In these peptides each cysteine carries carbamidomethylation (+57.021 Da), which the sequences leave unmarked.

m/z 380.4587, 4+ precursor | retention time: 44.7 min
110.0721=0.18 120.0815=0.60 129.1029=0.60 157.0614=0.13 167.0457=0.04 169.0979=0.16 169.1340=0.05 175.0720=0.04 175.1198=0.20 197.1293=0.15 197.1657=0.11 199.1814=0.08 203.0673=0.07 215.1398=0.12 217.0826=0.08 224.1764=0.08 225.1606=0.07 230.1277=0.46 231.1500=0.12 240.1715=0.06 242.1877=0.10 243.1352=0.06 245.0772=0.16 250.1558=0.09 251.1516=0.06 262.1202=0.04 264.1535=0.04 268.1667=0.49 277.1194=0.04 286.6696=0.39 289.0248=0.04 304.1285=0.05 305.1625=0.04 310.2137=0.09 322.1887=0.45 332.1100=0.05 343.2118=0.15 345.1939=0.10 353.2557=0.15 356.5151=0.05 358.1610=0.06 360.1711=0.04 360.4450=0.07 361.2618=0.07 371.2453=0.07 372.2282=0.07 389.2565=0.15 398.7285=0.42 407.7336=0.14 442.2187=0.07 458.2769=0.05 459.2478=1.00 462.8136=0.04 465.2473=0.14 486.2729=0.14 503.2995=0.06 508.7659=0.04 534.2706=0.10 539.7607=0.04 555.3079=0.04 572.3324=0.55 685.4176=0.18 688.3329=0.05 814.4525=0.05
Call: KIFNSDELIHFR
Confidence in the match: secure
Formula: C70H107N19O19
Error: +4.4 ppm
Bond coverage: 10 of 11
Organism: Homo sapiens
What each peak is: {"175.1198": "y1", "322.1887": "y2", "459.2478": "y3", "230.1277": "y3++", "572.3324": "y4", "286.6696": "y4++", "685.4176": "y5", "343.2118": "y5++", "814.4525": "y6", "407.7336": "y6++", "465.2473": "y7++", "508.7659": "y8++", "242.1877": "b2", "389.2565": "b3", "503.2995": "b4", "305.1625": "y2-NH3", "442.2187": "y3-NH3", "555.3079": "y4-NH3", "398.7285": "y6-H2O++", "224.1764": "b2-H2O", "225.1606": "b2-NH3", "371.2453": "b3-H2O", "372.2282": "b3-NH3", "486.2729": "b4-NH3", "688.3329": "b6-NH3", "361.2618": "a3", "175.0720": "internal SD-CO", "203.0673": "internal SD", "215.1398": "internal EL-CO", "217.0826": "internal DE-CO", "243.1352": "internal EL", "245.0772": "internal DE", "251.1516": "internal IH", "262.1202": "internal FN", "332.1100": "internal SDE", "358.1610": "internal DEL", "110.0721": "Imm-H", "120.0815": "Imm-F"}

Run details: Material from Homo sapiens was analysed. Digestion: trypsin. The method of fragmentation was HCD.